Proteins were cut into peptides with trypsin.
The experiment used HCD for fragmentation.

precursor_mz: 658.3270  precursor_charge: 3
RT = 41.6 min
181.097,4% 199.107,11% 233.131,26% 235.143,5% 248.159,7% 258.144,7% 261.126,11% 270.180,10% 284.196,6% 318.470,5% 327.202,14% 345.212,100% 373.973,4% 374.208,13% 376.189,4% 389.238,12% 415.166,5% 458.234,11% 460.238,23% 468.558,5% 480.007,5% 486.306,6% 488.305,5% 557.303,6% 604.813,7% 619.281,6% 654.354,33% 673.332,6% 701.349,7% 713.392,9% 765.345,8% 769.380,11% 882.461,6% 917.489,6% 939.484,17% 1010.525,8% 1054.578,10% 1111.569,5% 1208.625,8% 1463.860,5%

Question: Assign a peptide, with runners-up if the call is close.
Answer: M[Oxidation]ILFDEPTAGLDPVSSHK
ID confidence: 99%

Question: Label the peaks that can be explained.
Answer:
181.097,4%[unassigned] 199.107,11%[unassigned] 233.131,26%[a2] 235.143,5%[unassigned] 248.159,7%[unassigned] 258.144,7%[unassigned] 261.126,11%[b2] 270.180,10%[unassigned] 284.196,6%[unassigned] 318.470,5%[unassigned] 327.202,14%[unassigned] 345.212,100%[unassigned] 373.973,4%[unassigned] 374.208,13%[b3] 376.189,4%[y7-H2O 2+] 389.238,12%[unassigned] 415.166,5%[unassigned] 458.234,11%[y4] 460.238,23%[unassigned] 468.558,5%[unassigned] 480.007,5%[unassigned] 486.306,6%[unassigned] 488.305,5%[unassigned] 557.303,6%[y5] 604.813,7%[y12 2+] 619.281,6%[unassigned] 654.354,33%[y6] 673.332,6%[unassigned] 701.349,7%[b6-CH4SO] 713.392,9%[unassigned] 765.345,8%[b6] 769.380,11%[y7] 882.461,6%[y8] 917.489,6%[unassigned] 939.484,17%[y9] 1010.525,8%[y10] 1054.578,10%[unassigned] 1111.569,5%[y11] 1208.625,8%[y12] 1463.860,5%[unassigned]

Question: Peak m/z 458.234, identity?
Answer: At m/z 458.234: y4, corresponding to the last 4 residues (SSHK), charge 1+.

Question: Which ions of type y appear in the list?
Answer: y4, y5, y6, y7, y8, y9, y10, y11 and y12.

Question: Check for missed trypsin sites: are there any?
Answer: Count: 0.